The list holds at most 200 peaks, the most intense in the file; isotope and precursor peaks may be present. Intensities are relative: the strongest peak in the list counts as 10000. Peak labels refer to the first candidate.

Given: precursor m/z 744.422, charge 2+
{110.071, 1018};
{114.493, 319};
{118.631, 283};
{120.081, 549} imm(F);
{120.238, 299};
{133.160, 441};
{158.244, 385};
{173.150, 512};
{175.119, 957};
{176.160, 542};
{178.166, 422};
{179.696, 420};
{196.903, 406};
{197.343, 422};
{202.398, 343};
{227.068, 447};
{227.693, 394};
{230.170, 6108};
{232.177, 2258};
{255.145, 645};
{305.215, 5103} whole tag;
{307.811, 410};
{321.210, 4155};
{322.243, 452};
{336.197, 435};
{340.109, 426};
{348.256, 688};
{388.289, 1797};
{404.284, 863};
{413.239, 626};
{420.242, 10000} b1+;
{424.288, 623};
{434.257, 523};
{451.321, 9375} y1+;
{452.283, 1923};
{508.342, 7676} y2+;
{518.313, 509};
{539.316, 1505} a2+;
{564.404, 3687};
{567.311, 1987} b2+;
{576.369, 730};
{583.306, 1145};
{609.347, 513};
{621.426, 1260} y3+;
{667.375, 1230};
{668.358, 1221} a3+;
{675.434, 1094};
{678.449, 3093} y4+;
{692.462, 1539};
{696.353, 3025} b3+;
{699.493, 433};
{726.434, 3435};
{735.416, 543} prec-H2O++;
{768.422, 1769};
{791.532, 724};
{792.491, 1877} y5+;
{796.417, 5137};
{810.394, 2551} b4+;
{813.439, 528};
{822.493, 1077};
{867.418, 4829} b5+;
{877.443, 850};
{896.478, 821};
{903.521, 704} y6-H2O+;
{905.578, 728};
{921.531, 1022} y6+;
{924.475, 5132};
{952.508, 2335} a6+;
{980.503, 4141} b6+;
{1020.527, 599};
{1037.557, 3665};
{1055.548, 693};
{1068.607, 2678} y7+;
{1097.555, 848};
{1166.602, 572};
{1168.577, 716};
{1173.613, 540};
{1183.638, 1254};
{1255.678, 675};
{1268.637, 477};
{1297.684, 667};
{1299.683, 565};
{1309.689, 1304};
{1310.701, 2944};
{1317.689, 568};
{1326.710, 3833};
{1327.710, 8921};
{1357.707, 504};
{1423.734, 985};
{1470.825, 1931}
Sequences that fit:
#1 [TMTpro]-DFENGIGK[TMTpro] | 99%
Share of listed intensity explained: 41%
Bond coverage: 7 of 7
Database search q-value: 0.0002
From protein: Carnitine O-palmitoyltransferase 2, mitochondrial (Cpt2, P52825)
Organism: Mus musculus
Neutral mass: 1486.829 Da

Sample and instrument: The material is from Mus musculus. Sample details: strain: C57BL/6J; genotype: wild type; mixed in run: ages 6, 15, 24 and 30 months. The proteins were cleaved with trypsin. Instrument: Orbitrap Fusion Lumos.